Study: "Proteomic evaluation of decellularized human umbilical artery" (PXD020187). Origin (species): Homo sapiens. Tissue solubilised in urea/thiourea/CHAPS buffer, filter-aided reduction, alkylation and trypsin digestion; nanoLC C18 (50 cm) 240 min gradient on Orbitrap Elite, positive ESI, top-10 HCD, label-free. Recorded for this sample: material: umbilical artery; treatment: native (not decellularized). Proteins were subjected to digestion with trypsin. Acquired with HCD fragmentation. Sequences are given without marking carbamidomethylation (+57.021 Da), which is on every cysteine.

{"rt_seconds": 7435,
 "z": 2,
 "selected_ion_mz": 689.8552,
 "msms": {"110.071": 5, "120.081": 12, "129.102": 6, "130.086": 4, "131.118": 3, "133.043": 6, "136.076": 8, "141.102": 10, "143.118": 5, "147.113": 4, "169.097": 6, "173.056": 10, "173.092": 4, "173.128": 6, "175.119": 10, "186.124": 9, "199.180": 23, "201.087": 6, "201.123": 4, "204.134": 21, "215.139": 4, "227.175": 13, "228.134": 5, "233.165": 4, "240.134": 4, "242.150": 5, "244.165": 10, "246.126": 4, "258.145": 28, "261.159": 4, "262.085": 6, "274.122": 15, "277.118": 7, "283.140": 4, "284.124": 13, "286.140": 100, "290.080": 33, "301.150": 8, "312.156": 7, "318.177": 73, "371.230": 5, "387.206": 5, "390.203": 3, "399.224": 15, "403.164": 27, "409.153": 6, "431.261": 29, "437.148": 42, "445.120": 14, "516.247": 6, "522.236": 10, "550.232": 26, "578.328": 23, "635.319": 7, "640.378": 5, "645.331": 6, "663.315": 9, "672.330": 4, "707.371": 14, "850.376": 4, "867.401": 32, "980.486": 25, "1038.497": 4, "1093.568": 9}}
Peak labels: nothing assigned
Matches: no confident match
Measured neutral mass: 1377.696 Da